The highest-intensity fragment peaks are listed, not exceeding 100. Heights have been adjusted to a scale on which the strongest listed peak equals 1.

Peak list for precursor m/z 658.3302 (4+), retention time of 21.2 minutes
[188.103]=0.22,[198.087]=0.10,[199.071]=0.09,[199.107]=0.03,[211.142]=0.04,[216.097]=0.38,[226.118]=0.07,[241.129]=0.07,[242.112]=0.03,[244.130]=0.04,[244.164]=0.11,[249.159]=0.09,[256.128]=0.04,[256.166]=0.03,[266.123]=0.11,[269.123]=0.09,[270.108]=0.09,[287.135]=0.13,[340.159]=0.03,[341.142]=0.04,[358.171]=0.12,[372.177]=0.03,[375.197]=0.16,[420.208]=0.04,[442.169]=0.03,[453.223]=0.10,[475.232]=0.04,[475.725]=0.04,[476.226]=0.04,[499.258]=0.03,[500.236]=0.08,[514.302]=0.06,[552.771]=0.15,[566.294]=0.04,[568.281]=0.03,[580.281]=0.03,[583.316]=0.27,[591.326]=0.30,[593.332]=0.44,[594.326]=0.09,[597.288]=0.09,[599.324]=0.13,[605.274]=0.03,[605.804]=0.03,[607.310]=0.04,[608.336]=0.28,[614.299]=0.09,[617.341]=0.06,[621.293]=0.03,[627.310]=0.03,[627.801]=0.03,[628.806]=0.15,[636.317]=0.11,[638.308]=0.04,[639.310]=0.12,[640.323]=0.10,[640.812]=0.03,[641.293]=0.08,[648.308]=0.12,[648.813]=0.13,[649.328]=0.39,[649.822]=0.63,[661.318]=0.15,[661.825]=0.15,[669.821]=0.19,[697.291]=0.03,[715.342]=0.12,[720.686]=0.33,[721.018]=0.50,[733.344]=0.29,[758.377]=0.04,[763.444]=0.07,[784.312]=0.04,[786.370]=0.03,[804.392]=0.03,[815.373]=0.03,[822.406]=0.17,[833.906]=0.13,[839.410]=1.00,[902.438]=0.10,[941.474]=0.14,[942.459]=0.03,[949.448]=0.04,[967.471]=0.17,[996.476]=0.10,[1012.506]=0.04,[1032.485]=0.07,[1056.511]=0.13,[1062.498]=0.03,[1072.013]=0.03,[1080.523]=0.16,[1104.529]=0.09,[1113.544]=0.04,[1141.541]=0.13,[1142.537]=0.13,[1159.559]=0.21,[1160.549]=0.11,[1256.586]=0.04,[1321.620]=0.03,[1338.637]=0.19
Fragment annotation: y6 = 614.299, y8 +PQ = 839.410, y8^2+ = 420.208, y9 +Q = 967.471, y10 +H = 1104.529, y10^2+ = 552.771, y11^2+ +H = 621.293, y12 +P = 1338.637, y12^2+ = 669.821, y15^2+ +NTI = 833.906, y16^2+ +H = 902.438, y18^2+ +ST = 996.476, y20^2+ +PA = 1080.523, y20^3+ = 720.686, y21^3+ +L = 758.377, b2 +NT = 216.097, b3 +A = 287.135, b4 +A = 358.171, b21^3+ = 721.018, y4-NH3 = 453.223, y9-H2O = 949.448, y9-H2O^2+ = 475.232, y9-NH3^2+ = 475.725, y12-NH3 = 1321.620, y12-NH3^2+ = 661.318, b2-H2O = 198.087, b2-NH3 = 199.071, b3-H2O = 269.123, b3-NH3 = 270.108, b4-H2O = 340.159, b4-NH3 = 341.142, b21-H2O^2+ = 1072.013, a2 = 188.103, internal LP = 211.142, internal QP = 226.118, internal TAA = 244.130, internal PAS = 256.128, internal AAL = 256.166, internal HQ = 266.123, internal PHH = 372.177, internal PHHQ = 500.236, internal PHHQP = 597.288, y9-NH3^2+ isotope = 476.226, y12-NH3^2+ isotope = 661.825
Putative peptide: NTAALPASTHNTIPHHQPQSGSHAR
Match confidence: firm, 99%
Modified residues: none
Matched intensity: 48%
Cleavages seen: 14 of 24
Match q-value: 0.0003
Protein's organism: Saccharomyces cerevisiae
Precursor neutral mass: 2629.292 Da
Order not shown by the fragments: N1-T2, P6-A7, S8-T9, N11-I13, P18-Q19, S20-G21, S22-R25

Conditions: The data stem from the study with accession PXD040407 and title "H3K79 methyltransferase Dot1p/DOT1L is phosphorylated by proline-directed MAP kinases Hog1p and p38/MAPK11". Sample origin: Saccharomyces cerevisiae. Conditions of this sample: material: purified Dot1p protein (gel band). Protease: trypsin. Mass spectrometer used: Q Exactive HF.